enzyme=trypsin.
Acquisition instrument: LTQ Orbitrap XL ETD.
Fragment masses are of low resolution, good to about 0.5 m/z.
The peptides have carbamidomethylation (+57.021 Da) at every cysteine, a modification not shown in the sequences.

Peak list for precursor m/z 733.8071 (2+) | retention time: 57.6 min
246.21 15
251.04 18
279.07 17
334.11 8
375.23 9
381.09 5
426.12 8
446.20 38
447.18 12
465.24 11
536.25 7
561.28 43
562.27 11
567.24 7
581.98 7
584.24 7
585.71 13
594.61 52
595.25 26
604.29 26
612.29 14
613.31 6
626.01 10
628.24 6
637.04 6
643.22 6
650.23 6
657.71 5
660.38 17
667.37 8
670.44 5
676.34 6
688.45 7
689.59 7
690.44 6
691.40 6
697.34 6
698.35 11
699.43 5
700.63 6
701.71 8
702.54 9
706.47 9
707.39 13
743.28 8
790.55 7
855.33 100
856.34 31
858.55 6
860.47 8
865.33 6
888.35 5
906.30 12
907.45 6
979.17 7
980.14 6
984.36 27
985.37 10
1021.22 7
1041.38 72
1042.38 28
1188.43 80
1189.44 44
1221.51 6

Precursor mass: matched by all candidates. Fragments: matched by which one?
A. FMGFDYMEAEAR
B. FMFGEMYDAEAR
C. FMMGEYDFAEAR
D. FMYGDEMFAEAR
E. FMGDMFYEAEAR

Option B, FMFGEMYDAEAR.

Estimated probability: 0.99
Fragment ions: y2 = 246.21, a2 = 251.04, b2 = 279.07, y3 = 375.23, b3 = 426.12, y4 = 446.20, y4 isotope = 447.18, b4-H2O = 465.24, y5 = 561.28, y5 isotope = 562.27, a5 = 584.24, y10-H2O++ = 585.71, y10++ = 594.61, b5 = 612.29, b5 isotope = 613.31, y11++ = 660.38, b6 = 743.28, y7 = 855.33, y7 isotope = 856.34, b7-H2O = 888.35, b7 = 906.30, b7 isotope = 907.45, y8 = 984.36, y8 isotope = 985.37, b8 = 1021.22, y9 = 1041.38, y9 isotope = 1042.38, y10 = 1188.43, y10 isotope = 1189.44, b10 = 1221.51